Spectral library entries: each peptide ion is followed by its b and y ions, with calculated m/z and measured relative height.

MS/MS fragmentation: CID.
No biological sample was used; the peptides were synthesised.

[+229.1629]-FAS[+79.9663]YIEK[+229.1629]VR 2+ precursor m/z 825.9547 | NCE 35
274.187	5	y(2)
377.239	38	b(1)
437.290	3	y(5)^2
448.276	55	b(2)
518.821	19	y(6)^2
602.320	1	y(7)^2
615.274	7	b(3)
631.445	83	y(3)
637.839	23	y(8)^2
689.365	24	b(7)^2
738.899	25	b(8)^2
760.488	41	y(4)
873.572	24	y(5)
891.422	18	b(5)
1020.464	33	b(6)
1036.635	100	y(6)
1203.634	13	y(7)
1274.671	5	y(8)
1377.722	11	b(7)
1476.790	27	b(8)

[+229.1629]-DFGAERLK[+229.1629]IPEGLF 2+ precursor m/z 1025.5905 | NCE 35
345.197	7	b(1)
492.266	2	b(2)
516.818	2	y(7)^2
562.287	7	y(5)
651.411	7	y(9)^2
675.371	4	y(6)
688.409	20	b(8)^2
744.951	24	b(9)^2
749.367	4	b(5)
751.451	2	y(11)^2
779.961	4	y(12)^2
793.477	7	b(10)^2
853.496	100	y(13)^2
857.998	42	b(11)^2
886.509	20	b(12)^2
905.468	2	b(6)
943.051	31	b(13)^2
1145.713	4	y(8)
1301.814	7	y(9)
1488.894	9	b(9)
1705.984	2	y(13)

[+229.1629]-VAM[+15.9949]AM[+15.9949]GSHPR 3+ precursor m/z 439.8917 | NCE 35
272.172	78	y(2)
277.146	11	y(5)^2
350.663	44	y(6)^2
386.182	33	y(7)^2
400.276	22	b(2)
409.231	44	y(3)
496.263	11	y(4)
523.752	67	b(8)^2
547.311	33	b(3)
553.284	100	y(5)
618.348	56	b(4)

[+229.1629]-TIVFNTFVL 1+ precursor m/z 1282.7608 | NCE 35
444.302	7	b(2)
543.370	14	b(3)
690.439	11	b(4)
804.482	20	b(5)
839.466	1	y(7)
905.529	23	b(6)
952.550	2	y(8)
1052.598	43	b(7)
1151.666	100	b(8)

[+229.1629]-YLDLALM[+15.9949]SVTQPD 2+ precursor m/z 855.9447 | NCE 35
460.204	8	y(4)
621.345	8	b(3)
646.304	4	y(6)
734.429	8	b(4)
793.340	8	y(7)
805.466	29	b(5)
918.550	17	b(6)
1065.585	12	b(7)
1090.545	12	y(10)
1152.617	4	b(8)
1251.686	21	b(9)
1352.733	4	b(10)
1480.792	100	b(11)